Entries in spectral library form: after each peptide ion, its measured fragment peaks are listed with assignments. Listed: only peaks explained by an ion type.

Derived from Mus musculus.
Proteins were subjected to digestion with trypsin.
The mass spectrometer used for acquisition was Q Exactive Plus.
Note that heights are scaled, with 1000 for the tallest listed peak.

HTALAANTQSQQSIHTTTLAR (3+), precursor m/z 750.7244
175.119 246 y1, 185.129 46 AL internal, 198.087 43 NT-H2O internal, 211.119 133 a2,
216.098 168 NT internal, 229.129 39 y2-NH3, 239.114 1000 b2, 246.156 130 y2,
256.165 71 ALA internal, 257.125 35 QQ internal, 286.175 66 TAL internal, 292.139 44 b3-H2O,
310.151 233 b3, 357.214 45 TALA internal, 359.241 124 y3, 423.236 290 b4,
460.289 141 y4, 466.278 49 a5, 476.263 76 b5-H2O, 494.274 266 b5,
547.301 54 b6-H2O, 561.338 318 y5, 565.311 206 b6, 662.386 670 y6,
662.857 55 y12-H2O²⁺, 671.857 63 y12²⁺, 679.352 215 b7, 762.385 72 b8-H2O,
780.400 69 b8, 782.415 53 y7-NH3, 799.443 971 y7, 908.457 129 b9,
912.524 294 y8, 977.469 70 b10-H2O, 999.558 607 y9, 1105.552 47 b11-H2O,
1110.596 150 y10-NH3, 1127.615 341 y10, 1255.673 190 y11, 1320.641 53 b13-H2O,
1325.695 77 y12-NH3, 1342.712 429 y12, 1470.780 69 y13, 1685.851 49 y15
Chance of being right: 0.99